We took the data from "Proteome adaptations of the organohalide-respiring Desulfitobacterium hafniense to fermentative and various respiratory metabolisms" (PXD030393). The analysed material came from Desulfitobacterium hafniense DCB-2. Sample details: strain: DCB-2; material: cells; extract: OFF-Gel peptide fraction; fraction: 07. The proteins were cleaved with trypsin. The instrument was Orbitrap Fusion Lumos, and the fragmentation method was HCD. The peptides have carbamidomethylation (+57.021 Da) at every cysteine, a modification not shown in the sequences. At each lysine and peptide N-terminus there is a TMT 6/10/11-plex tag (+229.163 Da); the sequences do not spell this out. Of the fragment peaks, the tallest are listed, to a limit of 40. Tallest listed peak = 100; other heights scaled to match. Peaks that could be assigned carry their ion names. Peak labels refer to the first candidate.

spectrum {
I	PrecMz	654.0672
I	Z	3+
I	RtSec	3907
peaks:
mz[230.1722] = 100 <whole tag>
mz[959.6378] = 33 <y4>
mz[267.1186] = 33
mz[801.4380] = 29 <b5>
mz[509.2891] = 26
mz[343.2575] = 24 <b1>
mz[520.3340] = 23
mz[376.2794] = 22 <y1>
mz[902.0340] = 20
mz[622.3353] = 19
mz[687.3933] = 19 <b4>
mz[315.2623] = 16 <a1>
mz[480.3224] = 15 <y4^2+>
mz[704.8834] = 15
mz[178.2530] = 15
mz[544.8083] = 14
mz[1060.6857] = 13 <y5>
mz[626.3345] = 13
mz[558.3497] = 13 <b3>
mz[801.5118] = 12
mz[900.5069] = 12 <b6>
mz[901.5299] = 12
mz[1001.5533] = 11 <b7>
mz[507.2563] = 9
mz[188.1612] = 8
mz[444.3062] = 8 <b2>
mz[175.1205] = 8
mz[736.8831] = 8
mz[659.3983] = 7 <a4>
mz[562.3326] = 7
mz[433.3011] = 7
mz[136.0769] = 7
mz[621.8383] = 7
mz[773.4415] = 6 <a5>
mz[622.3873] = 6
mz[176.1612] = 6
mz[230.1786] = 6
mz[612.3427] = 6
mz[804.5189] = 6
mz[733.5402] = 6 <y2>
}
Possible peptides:
#1 ITNENVTPEKK, probability 99%
Elemental formula: C78[13C]12H153N18[15N]3O26; Error: +9.6 ppm; Bonds covered: 9 of 10; Protein match: Tautomerase (Dhaf_1640, B8FPG1); Protein positions: 8-18; Residues the ladder does not order: P8-E9